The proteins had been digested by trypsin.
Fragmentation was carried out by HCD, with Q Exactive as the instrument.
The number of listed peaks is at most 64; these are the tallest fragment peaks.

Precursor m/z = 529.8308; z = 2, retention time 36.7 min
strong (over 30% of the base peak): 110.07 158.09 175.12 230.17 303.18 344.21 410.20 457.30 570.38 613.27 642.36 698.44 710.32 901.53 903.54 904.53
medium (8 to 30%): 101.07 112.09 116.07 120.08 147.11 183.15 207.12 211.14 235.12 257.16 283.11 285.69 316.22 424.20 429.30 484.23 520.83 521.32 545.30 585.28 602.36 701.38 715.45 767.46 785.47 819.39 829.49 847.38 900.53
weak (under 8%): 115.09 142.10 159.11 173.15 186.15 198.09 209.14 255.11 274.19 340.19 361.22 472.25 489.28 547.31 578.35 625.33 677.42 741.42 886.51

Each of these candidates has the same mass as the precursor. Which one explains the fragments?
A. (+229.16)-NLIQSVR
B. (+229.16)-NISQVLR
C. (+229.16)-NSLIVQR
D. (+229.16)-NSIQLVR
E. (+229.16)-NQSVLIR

A
Matched b and y ion counts: 11 for A, 5 for B, 4 for C, 5 for D and 3 for E.

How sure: near certain, 99%
Identified fragments: 101.07 [imm(Q)], 112.09 [imm(R-NH3)], 158.09 [y1-NH3], 175.12 [y1], 230.17 [tag ion], 257.16 [y2-NH3], 274.19 [y2], 316.22 [a1], 344.21 [b1], 361.22 [y3], 429.30 [a2], 457.30 [b2], 472.25 [y4-NH3], 489.28 [y4], 520.83 [parent-H2O++], 521.32 [parent-NH3++], 570.38 [b3], 602.36 [y5], 698.44 [b4], 715.45 [y6], 767.46 [b5-H2O], 785.47 [b5]